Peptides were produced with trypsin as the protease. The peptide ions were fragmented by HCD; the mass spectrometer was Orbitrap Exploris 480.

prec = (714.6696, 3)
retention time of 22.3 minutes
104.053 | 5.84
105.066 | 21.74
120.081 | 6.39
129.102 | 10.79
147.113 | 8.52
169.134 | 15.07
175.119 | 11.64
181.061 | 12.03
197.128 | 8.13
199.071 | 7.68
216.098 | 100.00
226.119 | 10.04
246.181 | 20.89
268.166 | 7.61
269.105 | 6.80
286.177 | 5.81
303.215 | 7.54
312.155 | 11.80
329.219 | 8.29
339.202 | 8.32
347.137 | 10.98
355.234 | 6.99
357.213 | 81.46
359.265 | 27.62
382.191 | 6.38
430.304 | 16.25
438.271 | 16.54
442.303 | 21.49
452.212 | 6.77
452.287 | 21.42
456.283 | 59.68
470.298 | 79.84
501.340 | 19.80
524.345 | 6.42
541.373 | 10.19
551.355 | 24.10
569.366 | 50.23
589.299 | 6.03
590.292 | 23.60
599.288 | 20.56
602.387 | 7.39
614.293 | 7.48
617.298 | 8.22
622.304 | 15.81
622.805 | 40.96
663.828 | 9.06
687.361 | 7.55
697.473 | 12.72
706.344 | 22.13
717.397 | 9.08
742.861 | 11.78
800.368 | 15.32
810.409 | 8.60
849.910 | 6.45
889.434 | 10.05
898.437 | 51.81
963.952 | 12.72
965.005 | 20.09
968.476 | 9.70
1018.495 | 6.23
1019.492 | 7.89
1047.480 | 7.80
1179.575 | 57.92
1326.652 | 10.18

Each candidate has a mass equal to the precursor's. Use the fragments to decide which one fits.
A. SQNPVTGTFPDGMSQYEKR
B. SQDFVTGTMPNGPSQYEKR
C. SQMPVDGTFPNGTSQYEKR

Which one? C, SQMPVDGTFPNGTSQYEKR.

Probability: 99%
Assignments: b2 at 216.098, y10 at 1179.575, y16++ at 898.437, y10++ at 590.292, y5-NH3 at 706.344, y14++ at 800.368, y17++ at 963.952, int PVD at 312.155, y13++ at 742.861, y1 at 175.119, b3 at 347.137, y11 at 1326.652, y16-H2O++ at 889.434, y8 at 968.476, y11++ at 663.828, y6 at 810.409, int PVDGTF at 617.298, b2-NH3 at 199.071, y2 at 303.215, y15++ at 849.910, imm F at 120.081, imm M at 104.053